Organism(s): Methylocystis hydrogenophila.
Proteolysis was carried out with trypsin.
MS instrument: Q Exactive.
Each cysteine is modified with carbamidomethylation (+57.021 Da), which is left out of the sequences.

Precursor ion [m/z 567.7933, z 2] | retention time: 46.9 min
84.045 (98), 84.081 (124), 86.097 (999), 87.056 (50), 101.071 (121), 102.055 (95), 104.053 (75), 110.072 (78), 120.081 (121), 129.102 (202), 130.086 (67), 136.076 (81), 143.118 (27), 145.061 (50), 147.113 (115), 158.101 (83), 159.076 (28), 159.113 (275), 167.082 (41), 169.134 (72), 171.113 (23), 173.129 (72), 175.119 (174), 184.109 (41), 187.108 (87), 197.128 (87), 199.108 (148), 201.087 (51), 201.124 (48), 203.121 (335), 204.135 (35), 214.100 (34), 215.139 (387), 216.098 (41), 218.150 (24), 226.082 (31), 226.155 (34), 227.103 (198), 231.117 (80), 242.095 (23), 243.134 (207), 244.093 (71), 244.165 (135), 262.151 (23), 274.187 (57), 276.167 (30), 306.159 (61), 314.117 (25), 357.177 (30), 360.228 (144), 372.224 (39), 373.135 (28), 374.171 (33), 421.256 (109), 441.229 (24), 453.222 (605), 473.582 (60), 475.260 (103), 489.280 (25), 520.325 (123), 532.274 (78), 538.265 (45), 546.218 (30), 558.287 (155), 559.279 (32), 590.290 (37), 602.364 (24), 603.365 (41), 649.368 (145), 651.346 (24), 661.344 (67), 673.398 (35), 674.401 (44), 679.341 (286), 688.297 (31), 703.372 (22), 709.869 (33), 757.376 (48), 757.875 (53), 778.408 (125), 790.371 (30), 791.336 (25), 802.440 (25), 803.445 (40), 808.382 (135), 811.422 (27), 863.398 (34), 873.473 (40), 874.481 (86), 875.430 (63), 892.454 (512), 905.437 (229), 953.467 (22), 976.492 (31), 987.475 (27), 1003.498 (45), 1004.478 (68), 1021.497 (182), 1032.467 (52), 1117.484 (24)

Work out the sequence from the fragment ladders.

At charge 2+, a precursor m/z of 567.7933 gives a neutral mass of 1133.572 Da.

Here is the y series, read from the C-terminus and starting from water plus a proton (19.018):
y1 175.119: +156.101 = R
y2 274.187: +99.068 = V
y3 421.256: +147.069 = F
y4 520.325: +99.069 = V
y5 649.368: +129.043 = E
y6 778.408: +129.040 = E
y7 892.454: +114.046 = N
y8 1021.497: +129.043 = E
Whole peptide (MH+) minus the last y ion: 113.08 = L/I

Stepping through the b ions from the N-terminus, beginning from a proton (1.007):
b2 243.134: +242.127 = a gap that fits E + L/I, or K + N (order open)
b3 357.177: +114.043 = N

The peptide assignment is IENEEVFVR, for which the calculated mass is 1133.572 Da. The steps do not tell L from I, so the letters chosen there are not shown by the ladders.

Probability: 0.99
Identified fragments:
175.119: y1
274.187: y2
421.256: y3
520.325: y4
649.368: y5
778.408: y6
892.454: y7
1021.497: y8
243.134: b2
357.177: b3
875.430: y7-NH3
1004.478: y8-NH3
215.139: a2
559.279: p-NH3++
373.135: ENE internal
84.045: immonium E-H2O
86.097: immonium L/I
87.056: immonium N
102.055: immonium E
120.081: immonium F
Further peaks fit a co-eluting peptide: SVTADHLICLDDGKR/3 at m/z 567.29, with b2 187.108, y4 475.260, y5 590.290, y6 703.372, y8 976.492